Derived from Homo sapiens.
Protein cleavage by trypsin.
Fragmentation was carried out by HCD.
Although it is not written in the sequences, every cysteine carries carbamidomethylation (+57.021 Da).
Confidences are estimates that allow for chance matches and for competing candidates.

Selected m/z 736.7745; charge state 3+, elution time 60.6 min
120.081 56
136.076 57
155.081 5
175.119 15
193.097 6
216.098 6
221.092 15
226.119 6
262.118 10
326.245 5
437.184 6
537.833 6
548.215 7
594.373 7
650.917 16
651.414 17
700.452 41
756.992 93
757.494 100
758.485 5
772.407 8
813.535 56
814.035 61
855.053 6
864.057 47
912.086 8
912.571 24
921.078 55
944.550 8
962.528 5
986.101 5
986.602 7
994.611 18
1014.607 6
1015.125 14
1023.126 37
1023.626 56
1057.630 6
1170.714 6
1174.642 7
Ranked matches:
- YGFNTILVILIWRIFIAR (0.99)
Modified residues: none | Monoisotopic mass: 2207.2983 Da | Precursor error: +1.5 ppm | Bonds covered: 11 of 17 | From protein: Fatty acyl-CoA reductase 1 (FAR1, Q8WVX9) | Precursor neutral mass: 2207.302 Da
Assignments: y12^2 M+1 = 757.494, y12^2 = 756.992, y13^2 M+1 = 814.035, immonium Y = 136.076, y17^2 M+1 = 1023.626, immonium F = 120.081, y13^2 = 813.535, y15^2 = 921.078, y14^2 = 864.057, y11^2 = 700.452, y17^2 = 1023.126, y15-NH3^2 = 912.571, y16^2 = 994.611, y10^2 M+1 = 651.414, y10^2 = 650.917, b2 = 221.092, y1 = 175.119, int. FN = 262.118, y7-NH3 = 944.550, y16-NH3^2 M+1 = 986.602, y9^2 = 594.373, y8-NH3 = 1057.630, y17-NH3^2 = 1014.607, a2 = 193.097, y9-NH3 = 1170.714, y14-H2O^2 = 855.053, y8^2 = 537.833, int. NT = 216.098, y16-NH3^2 = 986.101, int. ILV = 326.245